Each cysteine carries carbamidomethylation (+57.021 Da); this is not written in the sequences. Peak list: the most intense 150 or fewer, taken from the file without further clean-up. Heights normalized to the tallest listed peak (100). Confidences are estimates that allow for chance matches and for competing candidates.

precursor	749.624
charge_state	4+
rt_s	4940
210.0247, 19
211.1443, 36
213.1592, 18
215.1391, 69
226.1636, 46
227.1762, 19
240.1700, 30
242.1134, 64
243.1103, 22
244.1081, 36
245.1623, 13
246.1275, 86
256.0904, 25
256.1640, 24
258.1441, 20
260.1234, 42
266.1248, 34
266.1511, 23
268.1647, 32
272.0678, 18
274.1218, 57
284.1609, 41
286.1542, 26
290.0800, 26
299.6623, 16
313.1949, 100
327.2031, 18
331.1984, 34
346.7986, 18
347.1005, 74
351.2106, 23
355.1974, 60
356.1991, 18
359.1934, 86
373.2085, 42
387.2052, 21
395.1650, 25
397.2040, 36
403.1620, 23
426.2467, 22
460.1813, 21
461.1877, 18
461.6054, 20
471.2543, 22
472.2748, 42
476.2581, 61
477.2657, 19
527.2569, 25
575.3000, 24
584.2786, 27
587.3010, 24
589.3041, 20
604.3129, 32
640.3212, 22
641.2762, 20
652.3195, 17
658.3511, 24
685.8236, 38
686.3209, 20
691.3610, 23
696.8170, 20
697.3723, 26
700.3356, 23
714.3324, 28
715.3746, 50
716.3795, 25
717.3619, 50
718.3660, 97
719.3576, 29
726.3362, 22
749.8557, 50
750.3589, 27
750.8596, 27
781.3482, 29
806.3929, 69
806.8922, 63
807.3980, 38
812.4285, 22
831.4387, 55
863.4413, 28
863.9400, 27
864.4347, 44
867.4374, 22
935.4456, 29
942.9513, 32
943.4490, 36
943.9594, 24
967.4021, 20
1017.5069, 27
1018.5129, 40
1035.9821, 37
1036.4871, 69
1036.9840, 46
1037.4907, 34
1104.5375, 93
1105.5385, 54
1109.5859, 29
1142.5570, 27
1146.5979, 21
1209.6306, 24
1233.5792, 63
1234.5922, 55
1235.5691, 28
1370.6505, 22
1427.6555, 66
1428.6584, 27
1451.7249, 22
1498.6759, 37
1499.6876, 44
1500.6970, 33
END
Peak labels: {"226.16": "y2 +AK[Label:13C(6)15N(2)]", "313.19": "y3 +S", "476.26": "y4 +Y", "604.31": "y5 +Q", "831.44": "y7 +LN", "1017.51": "y9 +GE", "1104.54": "y10 +S", "1233.58": "y11 +E", "1370.65": "y12 +H", "685.82": "y12 2+", "1427.66": "y13 +G", "714.33": "y13 2+", "806.39": "y15 2+ +IA", "942.95": "y17 2+ +CI", "1035.98": "y19 2+ +GE", "215.14": "b2 +IT", "373.21": "b4 +SA", "472.27": "b5 +V", "658.35": "b6 +W", "715.37": "b7 +G", "812.43": "b8 +P", "284.16": "b3-H2O", "355.20": "b4-H2O", "211.14": "int. PL", "227.18": "int. II", "242.11": "int. TSA-H2O", "243.11": "int. NQ", "244.11": "int. WG", "246.13": "int. CI-CO", "258.14": "int. SAV", "260.12": "int. TSA", "266.12": "int. AGH", "268.16": "int. GPL", "272.07": "int. EC-H2O", "274.12": "int. CI", "286.15": "int. VW", "290.08": "int. EC", "347.10": "int. GEC", "359.19": "int. TSAV", "387.21": "int. CII", "395.17": "int. AGHE", "397.20": "int. PLGE", "403.16": "int. ECI", "460.18": "int. LGEC", "356.20": "b4-H2O isotope", "477.27": "y4 isotope", "686.32": "y12 2+ isotope", "716.38": "b7 isotope", "806.89": "y15 2+ isotope", "807.40": "y15 2+ 2nd isotope", "943.45": "y17 2+ isotope", "1036.49": "y19 2+ isotope", "1036.98": "y19 2+ 2nd isotope", "1037.49": "y19 2+ 3rd isotope", "1105.54": "y10 isotope", "1234.59": "y11 isotope", "1428.66": "y13 isotope"}
Best match: ITSAVWGPLGECIIAGHESGELNQYSAK[Label:13C(6)15N(2)]
Conf.: 99%
Monoisotopic mass: 2994.4637 Da; Cleavages seen: 19 of 27; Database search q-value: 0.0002; Observed mass: 2994.467 Da; Residues whose order the peaks leave open: I1-T2, S3-A4, G10-E11, C12-I13, I14-A15, G20-E21, L22-N23, A27-K28

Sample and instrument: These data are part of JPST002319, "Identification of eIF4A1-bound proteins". The sample material stems from Homo sapiens. Experimental condition: strain: HEK293; material: cells; extract: streptavidin pulldown; silac mix: light naive cells vs heavy SBP-tagged eIF4A1-expressing cells. The digestion used trypsin. The mass spectrometer used for acquisition was Q Exactive.